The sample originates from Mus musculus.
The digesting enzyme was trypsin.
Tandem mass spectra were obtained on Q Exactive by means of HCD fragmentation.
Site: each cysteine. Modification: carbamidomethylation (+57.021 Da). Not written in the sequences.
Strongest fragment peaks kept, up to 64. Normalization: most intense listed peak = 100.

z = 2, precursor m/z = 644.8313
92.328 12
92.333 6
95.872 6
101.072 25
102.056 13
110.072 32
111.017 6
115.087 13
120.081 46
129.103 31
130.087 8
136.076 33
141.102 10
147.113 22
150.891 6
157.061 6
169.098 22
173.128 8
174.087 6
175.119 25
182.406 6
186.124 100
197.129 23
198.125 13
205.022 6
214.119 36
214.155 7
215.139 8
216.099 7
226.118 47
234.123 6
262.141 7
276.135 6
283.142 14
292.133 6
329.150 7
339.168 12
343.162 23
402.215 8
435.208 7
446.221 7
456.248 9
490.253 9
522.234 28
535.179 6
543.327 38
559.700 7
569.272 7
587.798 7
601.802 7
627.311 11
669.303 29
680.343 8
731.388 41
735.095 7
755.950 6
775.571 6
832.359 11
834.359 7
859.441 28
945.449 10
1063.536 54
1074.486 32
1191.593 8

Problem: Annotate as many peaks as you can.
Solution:
175.119  y1 +R
543.327  y5
731.388  y7 +GM
859.441  y8 +Q
1063.536  y10 +GF
1191.593  y11 +Q
226.118  b2 +PQ
283.142  b3 +G
198.125  a2
101.072  Imm-Q
120.081  Imm-F

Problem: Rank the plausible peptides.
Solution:
1) PQGFQGMPSALR (very high)